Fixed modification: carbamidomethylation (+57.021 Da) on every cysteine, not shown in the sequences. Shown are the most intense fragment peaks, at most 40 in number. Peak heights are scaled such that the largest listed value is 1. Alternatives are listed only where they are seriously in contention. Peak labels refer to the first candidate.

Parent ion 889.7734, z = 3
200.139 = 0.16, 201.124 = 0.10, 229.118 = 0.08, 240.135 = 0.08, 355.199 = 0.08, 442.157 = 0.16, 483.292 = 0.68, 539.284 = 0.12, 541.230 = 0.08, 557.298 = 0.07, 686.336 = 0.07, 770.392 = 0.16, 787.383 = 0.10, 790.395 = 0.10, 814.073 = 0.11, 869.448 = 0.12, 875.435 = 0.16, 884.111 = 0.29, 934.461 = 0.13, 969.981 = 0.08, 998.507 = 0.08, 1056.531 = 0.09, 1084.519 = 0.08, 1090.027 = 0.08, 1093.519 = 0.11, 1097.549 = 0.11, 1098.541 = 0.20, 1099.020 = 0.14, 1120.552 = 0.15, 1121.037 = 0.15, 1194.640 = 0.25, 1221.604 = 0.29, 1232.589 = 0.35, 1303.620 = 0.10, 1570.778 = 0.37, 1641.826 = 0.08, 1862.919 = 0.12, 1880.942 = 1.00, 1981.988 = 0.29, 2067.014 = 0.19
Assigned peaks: 483.292: y5+; 1232.589: y12+; 1303.620: y13+; 1570.778: y16+; 1641.826: y17+; 1880.942: y20+; 1981.988: y21+; 229.118: b2+; 557.298: b5+; 686.336: b6+; 787.383: b7+; 1097.549: b11+; 200.139: y2-H2O+; 1862.919: y20-H2O+; 539.284: b5-H2O+; 201.124: a2+; 240.135: internal PAA
Suggested sequence: EVAKEETPAAAPAVAPVEVSAEPPAAK and a calcium ion in place of two protons (+37.947 Da), position not fixed by the fragments
Confidence in the match: 40%
Not ruled out: none found
Observed mass: 2666.298 Da

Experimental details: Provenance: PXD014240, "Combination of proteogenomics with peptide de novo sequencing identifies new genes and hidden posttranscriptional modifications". The biological material was derived from Sordaria macrospora. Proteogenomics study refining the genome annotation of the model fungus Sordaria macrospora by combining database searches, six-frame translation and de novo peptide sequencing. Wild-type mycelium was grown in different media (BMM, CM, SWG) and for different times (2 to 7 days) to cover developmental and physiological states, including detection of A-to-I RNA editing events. Recorded for this sample: strain: R19027 (wild type); genotype: wild type; genome: PRJNA391581; material: mycelium; time: 7 days; medium: BMM liquid medium; method: trypsin digestion, pH 8. The digesting enzyme was trypsin.